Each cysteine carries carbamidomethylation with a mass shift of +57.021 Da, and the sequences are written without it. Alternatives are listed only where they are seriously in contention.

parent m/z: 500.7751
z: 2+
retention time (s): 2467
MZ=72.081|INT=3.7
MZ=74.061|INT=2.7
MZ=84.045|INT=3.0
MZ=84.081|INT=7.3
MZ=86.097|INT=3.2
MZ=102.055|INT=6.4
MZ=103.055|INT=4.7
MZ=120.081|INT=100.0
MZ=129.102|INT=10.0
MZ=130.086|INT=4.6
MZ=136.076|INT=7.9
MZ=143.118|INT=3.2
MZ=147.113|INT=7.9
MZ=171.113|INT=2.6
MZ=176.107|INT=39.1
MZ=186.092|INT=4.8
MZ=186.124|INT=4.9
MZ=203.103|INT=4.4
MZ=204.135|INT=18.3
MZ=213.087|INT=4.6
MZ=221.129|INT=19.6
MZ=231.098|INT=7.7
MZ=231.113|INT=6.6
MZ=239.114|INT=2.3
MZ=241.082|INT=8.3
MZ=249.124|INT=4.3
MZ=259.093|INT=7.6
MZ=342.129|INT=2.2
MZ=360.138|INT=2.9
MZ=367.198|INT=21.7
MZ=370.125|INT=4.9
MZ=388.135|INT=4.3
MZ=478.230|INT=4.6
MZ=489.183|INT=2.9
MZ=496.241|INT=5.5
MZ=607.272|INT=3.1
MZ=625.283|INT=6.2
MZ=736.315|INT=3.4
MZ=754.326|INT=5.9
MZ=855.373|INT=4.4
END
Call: unidentified
Precursor neutral mass: 999.536 Da

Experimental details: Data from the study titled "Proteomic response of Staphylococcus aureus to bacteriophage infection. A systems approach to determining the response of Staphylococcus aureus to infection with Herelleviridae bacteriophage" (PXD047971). The sample under study is from Staphylococcus aureus. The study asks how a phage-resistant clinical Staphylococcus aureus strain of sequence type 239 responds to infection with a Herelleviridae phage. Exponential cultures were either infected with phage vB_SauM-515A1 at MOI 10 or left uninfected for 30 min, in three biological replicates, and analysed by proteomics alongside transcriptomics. Recorded for this sample: strain: SA191REV (sequence type 239); material: cells; medium: LB. Digest: trypsin. Instrument for these spectra: Q Exactive HF.